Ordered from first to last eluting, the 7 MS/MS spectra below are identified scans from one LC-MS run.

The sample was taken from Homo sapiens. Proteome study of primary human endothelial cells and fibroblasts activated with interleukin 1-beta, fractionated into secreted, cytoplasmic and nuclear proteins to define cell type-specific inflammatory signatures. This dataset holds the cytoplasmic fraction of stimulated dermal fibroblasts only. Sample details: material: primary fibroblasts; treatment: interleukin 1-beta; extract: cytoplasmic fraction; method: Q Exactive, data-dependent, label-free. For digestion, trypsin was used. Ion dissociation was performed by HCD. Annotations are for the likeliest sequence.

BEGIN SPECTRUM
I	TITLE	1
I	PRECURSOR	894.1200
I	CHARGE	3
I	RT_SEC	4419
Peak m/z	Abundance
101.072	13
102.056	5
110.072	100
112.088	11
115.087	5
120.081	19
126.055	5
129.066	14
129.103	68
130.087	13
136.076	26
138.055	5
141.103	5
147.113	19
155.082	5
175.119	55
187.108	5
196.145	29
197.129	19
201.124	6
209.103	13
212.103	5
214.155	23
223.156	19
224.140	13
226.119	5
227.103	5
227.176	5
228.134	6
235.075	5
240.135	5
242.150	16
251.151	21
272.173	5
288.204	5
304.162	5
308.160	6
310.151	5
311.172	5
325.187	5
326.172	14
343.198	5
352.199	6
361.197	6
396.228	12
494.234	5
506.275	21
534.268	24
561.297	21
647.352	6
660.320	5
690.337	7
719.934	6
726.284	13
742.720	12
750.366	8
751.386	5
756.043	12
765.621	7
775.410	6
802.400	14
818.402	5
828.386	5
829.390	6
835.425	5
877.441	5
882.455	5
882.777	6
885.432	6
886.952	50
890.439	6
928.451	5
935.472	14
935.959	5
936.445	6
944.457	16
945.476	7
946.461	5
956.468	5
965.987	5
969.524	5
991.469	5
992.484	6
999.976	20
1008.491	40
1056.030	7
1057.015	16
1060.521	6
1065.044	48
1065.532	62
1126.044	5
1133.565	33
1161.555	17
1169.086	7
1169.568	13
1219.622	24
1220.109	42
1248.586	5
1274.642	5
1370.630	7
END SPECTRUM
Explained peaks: 101.072 a1+, 102.056 imm E, 110.072 imm H, 112.088 imm R-NH3, 175.119 y1+, 187.108 internal-SV, 209.103 internal-AH, 214.155 a2+, 223.156 internal-HL-CO, 224.140 b2-H2O+, 242.150 b2+, 251.151 internal-HL, 304.162 y2+, 310.151 internal-TAH, 325.187 b3-H2O+, 326.172 b3-NH3+, 343.198 b3+, 396.228 b4-H2O+, 494.234 internal-HLQD, 534.268 b5-NH3+, 561.297 y5+, 647.352 b6-NH3+, 690.337 y6+, 751.386 b13-NH3++, 775.410 b7-NH3+, 818.402 y7+, 886.952 y15++, 890.439 b8-NH3+, 928.451 y8-H2O+, 935.472 y16-H2O++, 935.959 y16-NH3++, 944.457 y16++, 946.461 y8+, 999.976 y17-NH3++, 1008.491 y17++, 1056.030 y18-H2O++, 1060.521 y9+, 1065.044 y18++, 1133.565 y19++, 1161.555 y10+, 1169.086 y20++, 1219.622 y21++, 1274.642 y11+
ID: QLTAHLQDVNRELTNQQEASVER via the M+1 peak (0.90)
Molecular formula: C110H183N37O41; Stretches of unproven order: Q1-L2, V9-E12, A19-V21

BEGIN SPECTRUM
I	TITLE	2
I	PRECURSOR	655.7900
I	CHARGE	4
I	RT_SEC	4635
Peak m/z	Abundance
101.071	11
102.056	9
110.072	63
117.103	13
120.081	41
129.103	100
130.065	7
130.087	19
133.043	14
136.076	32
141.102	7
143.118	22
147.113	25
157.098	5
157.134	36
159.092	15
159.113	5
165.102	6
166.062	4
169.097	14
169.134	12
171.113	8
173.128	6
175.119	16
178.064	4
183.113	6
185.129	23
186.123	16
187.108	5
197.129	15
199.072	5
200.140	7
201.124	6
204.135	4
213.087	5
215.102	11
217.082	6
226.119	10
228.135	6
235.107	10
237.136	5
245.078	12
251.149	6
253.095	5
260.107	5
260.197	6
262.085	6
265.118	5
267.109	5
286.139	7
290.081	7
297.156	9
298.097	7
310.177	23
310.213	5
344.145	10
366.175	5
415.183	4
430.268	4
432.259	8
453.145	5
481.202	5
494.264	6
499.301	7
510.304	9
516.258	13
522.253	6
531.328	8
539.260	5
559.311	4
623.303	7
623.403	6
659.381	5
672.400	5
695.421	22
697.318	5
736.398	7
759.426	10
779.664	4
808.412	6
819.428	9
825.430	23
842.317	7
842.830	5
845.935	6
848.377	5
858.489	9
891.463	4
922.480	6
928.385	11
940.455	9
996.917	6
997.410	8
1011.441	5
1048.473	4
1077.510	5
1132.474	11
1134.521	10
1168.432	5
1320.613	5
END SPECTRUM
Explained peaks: 101.071 imm Q, 102.056 imm E, 110.072 imm H, 120.081 imm F, 129.103 y1-H2O+, 130.087 y1-NH3+, 133.043 imm C(cam), 136.076 imm Y, 147.113 y1+, 157.134 a2+, 159.092 imm W, 185.129 b2+, 286.139 internal-AVD, 310.177 y2+, 344.145 internal-VDE, 366.175 internal-EVH, 415.183 internal-AVDE, 481.202 internal-DEVH, 516.258 internal-DFRP, 522.253 y4+, 539.260 y8++, 808.412 y6-NH3+, 825.430 y6+, 848.377 y13++, 928.385 y14++, 940.455 y7+, 996.917 y15++, 1077.510 y8+, 1134.521 y9+, 1320.613 y10+
ID: IAVDEVHC[+57.0215]C[+57.0215]SQWGHDFRPDYK via the M+1 peak (0.85)
Molecular formula: C114H163N33O35S2; Stretches of unproven order: I1-A2, V3-V6, C9-Q11, F16-R17, P18-D19

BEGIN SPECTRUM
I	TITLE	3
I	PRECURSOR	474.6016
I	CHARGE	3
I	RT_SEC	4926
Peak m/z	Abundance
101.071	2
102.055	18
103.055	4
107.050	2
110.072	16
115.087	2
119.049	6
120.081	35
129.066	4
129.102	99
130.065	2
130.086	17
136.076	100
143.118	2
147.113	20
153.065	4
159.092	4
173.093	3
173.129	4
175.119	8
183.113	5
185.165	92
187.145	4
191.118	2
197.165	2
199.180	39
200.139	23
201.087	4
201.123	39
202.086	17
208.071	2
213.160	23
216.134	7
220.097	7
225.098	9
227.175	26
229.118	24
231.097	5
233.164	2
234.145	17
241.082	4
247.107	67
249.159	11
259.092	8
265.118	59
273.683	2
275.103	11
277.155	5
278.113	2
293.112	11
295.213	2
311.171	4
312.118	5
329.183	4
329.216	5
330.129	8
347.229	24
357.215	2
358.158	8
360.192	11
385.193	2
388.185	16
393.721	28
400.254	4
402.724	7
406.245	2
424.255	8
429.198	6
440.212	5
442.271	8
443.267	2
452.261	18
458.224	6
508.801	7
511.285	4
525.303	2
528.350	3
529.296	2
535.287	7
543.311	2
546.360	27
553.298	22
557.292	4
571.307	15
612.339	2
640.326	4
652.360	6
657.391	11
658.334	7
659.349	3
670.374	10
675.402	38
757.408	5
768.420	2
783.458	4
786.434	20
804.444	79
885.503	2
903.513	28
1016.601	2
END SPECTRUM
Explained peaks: 102.055 a1+, 129.102 y1-H2O+, 130.086 y1-NH3+, 136.076 imm Y, 147.113 y1+, 173.093 internal-EA-CO, 173.129 internal-LS-CO, 183.113 internal-LS-H2O, 185.165 internal-LV-CO, 199.180 internal-IL-CO, 200.139 internal-AK, 201.087 internal-EA, 201.123 internal-LS, 213.160 internal-LV, 216.134 y2-H2O+, 227.175 internal-IL, 229.118 internal-VE, 231.097 internal-EE-CO, 234.145 y2+, 241.082 internal-EE-H2O, 249.159 internal-YI-CO, 259.092 internal-EE, 265.118 a2+, 273.683 y5++, 275.103 b2-H2O+, 277.155 internal-YI, 293.112 b2+, 311.171 internal-EAK-H2O, 312.118 internal-EEA-H2O, 329.183 internal-EAK, 329.216 y3-H2O+, 330.129 internal-EEA, 347.229 y3+, 358.158 internal-VEE, 388.185 b3-H2O+, 393.721 y7-H2O++, 400.254 internal-AKLS, 402.724 y7++, 429.198 internal-VEEA, 452.261 y8++, 458.224 internal-EEAK, 508.801 y9++, 528.350 y5-H2O+, 546.360 y5+, 657.391 y6-H2O+, 675.402 y6+, 786.434 y7-H2O+, 804.444 y7+, 885.503 y8-H2O+, 903.513 y8+, 1016.601 y9+
ID: EYILVEEAKLSK (0.99)
Molecular formula: C65H108N14O21; Mass error: +1.1 ppm; Stretches of unproven order: E1-Y2, A8-K9

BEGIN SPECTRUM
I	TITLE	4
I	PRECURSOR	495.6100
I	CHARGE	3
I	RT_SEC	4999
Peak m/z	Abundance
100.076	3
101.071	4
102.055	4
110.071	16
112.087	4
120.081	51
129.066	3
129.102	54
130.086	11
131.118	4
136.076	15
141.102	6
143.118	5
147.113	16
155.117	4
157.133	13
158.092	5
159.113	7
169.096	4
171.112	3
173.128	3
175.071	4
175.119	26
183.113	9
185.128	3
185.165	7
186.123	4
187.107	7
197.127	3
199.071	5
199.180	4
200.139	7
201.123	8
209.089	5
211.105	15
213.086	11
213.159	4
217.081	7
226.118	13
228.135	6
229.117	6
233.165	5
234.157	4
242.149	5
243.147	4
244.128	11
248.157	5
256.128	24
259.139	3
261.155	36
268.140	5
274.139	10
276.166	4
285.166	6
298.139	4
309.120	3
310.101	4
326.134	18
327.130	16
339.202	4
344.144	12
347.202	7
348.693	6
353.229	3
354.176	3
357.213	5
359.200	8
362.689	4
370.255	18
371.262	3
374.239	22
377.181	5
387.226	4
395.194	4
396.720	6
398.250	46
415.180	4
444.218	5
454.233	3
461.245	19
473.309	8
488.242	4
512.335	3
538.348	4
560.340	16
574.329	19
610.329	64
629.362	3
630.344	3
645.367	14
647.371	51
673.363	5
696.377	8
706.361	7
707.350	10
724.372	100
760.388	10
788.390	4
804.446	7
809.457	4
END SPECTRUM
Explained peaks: 112.087 imm R-NH3, 129.102 y1-H2O+, 130.086 y1-NH3+, 147.113 y1+, 243.147 y2-H2O+, 244.128 y2-NH3+, 248.157 b5++, 256.128 internal-SSV-H2O, 261.155 y2+, 268.140 b3-NH3+, 274.139 internal-SSV, 285.166 b3+, 327.130 internal-PDN, 354.176 b7-NH3++, 357.213 y3-NH3+, 362.689 b7++, 370.255 a4+, 374.239 y3+, 387.226 internal-ISSV, 398.250 b4+, 454.233 b9-NH3++, 473.309 y4+, 560.340 y5+, 610.329 b6+, 629.362 y6-H2O+, 630.344 y6-NH3+, 647.371 y6+, 696.377 a7+, 706.361 b7-H2O+, 707.350 b7-NH3+, 724.372 b7+
ID: ARGLPDNISSVLNK via the M+1 peak (0.90)
Molecular formula: C63H110N20O21; Stretches of unproven order: A1-G3

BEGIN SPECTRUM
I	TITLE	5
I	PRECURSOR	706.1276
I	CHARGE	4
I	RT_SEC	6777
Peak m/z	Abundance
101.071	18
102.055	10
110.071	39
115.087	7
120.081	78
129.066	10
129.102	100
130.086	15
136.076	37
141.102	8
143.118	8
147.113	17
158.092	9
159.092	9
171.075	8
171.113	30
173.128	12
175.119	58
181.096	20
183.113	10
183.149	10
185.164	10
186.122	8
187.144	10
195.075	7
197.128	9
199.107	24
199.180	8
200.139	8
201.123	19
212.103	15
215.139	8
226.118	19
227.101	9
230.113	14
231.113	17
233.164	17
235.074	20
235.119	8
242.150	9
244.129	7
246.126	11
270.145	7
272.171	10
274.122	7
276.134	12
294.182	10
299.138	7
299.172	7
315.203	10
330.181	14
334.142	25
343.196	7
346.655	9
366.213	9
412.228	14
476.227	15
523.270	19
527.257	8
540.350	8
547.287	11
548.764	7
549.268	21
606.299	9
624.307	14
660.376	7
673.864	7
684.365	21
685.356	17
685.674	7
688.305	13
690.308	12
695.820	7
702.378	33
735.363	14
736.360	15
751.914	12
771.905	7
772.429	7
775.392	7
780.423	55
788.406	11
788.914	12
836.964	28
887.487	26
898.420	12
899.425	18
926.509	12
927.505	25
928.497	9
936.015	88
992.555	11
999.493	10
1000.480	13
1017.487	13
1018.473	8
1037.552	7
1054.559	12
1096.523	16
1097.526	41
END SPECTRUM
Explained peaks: 101.071 imm Q, 102.055 imm E, 110.071 imm H, 120.081 imm F, 158.092 y1-NH3+, 171.075 b2-CH4SO+, 175.119 y1+, 235.074 b2+, 242.150 internal-GAL, 270.145 b3-CH4SO+, 334.142 b3+, 343.196 internal-TQL, 523.270 y4+, 673.864 y11++, 702.378 y12++, 751.914 y13++, 771.905 y14-NH3++, 780.423 y14++, 836.964 y15++, 887.487 y16++, 927.505 y17-NH3++, 936.015 y17++, 992.555 y18++, 1017.487 y8-NH3+
ID: M[+15.9949]SVFQTQLPTLGVGALKPREEPNHR (0.99)
Molecular formula: C123H201N37O37S; Mass error: +3.8 ppm; Stretches of unproven order: M1-S2, F4-Q7, A15-E21, P22-H24

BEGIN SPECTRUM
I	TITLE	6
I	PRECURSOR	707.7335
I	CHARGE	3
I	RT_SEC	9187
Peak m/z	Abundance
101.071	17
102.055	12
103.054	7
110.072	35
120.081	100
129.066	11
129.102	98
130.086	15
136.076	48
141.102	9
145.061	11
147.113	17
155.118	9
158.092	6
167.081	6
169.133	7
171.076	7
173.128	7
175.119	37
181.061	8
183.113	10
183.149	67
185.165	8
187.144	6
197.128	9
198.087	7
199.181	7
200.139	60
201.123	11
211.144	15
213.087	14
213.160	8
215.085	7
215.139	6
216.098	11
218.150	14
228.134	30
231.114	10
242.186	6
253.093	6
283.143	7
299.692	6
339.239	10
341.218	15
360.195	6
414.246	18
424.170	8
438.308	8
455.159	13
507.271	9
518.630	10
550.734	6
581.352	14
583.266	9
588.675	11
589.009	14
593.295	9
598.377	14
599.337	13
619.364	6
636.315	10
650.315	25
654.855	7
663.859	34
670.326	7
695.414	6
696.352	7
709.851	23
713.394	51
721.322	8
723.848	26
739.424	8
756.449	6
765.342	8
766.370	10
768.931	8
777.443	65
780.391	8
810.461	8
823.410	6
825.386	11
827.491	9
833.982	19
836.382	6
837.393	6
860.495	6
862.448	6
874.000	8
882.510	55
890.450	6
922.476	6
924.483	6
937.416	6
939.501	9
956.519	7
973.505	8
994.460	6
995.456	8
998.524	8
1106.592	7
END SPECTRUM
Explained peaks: 101.071 imm Q, 102.055 imm E, 120.081 imm F, 158.092 y1-NH3+, 175.119 y1+, 231.114 a2+, 299.692 y5++, 339.239 internal-PIK, 414.246 y8++, 438.308 internal-VPIK, 581.352 y5-NH3+, 588.675 y16+++, 589.009 y16+++ iso1, 598.377 y5+, 599.337 y11++, 654.855 y12-H2O++, 663.859 y12++, 713.394 y13++, 739.424 y7-NH3+, 756.449 y7+, 768.931 y14-NH3++, 777.443 y14++, 810.461 y8-NH3+, 827.491 y8+, 833.982 y15++, 874.000 y16-NH3++, 882.510 y16++, 939.501 y9-NH3+, 956.519 y9+
ID: [-17.0265]-QFVPIKVEQIEAGTPGRLR (0.99)
Molecular formula: C96H157N27O27; Mass error: +2.1 ppm; Stretches of unproven order: Q1-V3, Q9-I10, G13-T14, P15-L18

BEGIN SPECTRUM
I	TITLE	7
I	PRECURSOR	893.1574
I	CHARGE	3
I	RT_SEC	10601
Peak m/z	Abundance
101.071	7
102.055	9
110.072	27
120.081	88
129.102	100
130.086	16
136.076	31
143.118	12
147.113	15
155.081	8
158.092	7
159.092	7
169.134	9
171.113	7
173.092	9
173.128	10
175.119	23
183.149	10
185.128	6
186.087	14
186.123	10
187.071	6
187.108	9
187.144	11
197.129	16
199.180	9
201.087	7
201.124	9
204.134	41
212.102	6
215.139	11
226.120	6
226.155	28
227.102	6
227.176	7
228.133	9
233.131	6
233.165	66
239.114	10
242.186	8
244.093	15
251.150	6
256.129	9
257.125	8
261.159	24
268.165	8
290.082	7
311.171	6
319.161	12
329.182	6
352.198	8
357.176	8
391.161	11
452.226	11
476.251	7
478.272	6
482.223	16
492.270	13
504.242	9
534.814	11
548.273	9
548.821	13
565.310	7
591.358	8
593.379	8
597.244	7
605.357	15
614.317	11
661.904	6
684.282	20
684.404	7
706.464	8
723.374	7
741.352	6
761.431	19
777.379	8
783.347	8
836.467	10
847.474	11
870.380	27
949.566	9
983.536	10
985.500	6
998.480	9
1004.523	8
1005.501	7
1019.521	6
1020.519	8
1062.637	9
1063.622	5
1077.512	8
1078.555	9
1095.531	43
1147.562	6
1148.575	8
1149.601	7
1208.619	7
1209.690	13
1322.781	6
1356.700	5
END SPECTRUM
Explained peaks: 102.055 imm E, 110.072 imm H, 120.081 imm F, 129.102 y1-H2O+, 130.086 y1-NH3+, 136.076 imm Y, 147.113 y1+, 186.123 y2-H2O+, 187.071 internal-GE, 187.108 y2-NH3+, 199.180 internal-IL-CO, 204.134 y2+, 226.155 internal-PK, 227.176 internal-IL, 233.165 a2+, 239.114 internal-TH, 242.186 internal-IK, 244.093 internal-GGE, 251.150 internal-HI, 261.159 b2+, 319.161 y3+, 352.198 internal-THI, 357.176 internal-GGEI, 391.161 internal-FGGE, 476.251 a5+, 482.223 y4+, 492.270 b9++, 504.242 b5+, 548.273 y10++, 548.821 b10++, 597.244 y5+, 605.357 b11++, 614.317 internal-PKSVSD, 661.904 b12++, 684.282 y6+, 783.347 y7+, 870.380 y8+, 983.536 b9+, 998.480 y9+, 1077.512 y10-H2O+, 1095.531 y10+, 1208.619 y11+, 1209.690 b11+, 1322.781 b12+
ID: IFGGEIKTHILLFLPKSVSDYDGK (0.99)
Molecular formula: C126H197N29O35; Mass error: -0.9 ppm; Stretches of unproven order: I1-F2, G3-E5, I6-H9